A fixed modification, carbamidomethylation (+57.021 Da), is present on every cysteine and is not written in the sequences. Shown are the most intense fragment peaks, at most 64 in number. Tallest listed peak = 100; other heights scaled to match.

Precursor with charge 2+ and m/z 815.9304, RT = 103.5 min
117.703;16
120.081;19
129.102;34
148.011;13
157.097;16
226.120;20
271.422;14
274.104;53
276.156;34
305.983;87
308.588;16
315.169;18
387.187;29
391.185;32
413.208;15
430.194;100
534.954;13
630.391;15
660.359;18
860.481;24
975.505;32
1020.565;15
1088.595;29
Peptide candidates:
* [Carbamyl]-LSADILDSLGLVDEK, probability 90%
Modifications: carbamylation on the N-terminus
Error: +0.1 ppm
Bonds covered: 9 of 14
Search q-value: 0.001
Protein match: Glycine--tRNA ligase beta subunit (glyS, Q182B8)
Organism: Clostridioides difficile
Order not fixed by the main ion series: S2-A3, S8-L9, G10-V12, E14-K15
Labelled peaks: 430.194 [b4], 274.104 [int. SAD], 129.102 [a1], 276.156 [y2], 391.185 [y3], 975.505 [y9], 1088.595 [y10], 387.187 [int. SADI], 860.481 [y8], 226.120 [b2-H2O], 660.359 [y6], 315.169 [b3], 157.097 [b1]

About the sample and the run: The sample originates from Clostridioides difficile 630. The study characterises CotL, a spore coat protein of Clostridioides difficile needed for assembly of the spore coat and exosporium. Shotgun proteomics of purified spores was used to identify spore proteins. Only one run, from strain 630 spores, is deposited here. The peptides come from proteins digested with trypsin. Data were collected with HCD fragmentation on Q Exactive HF.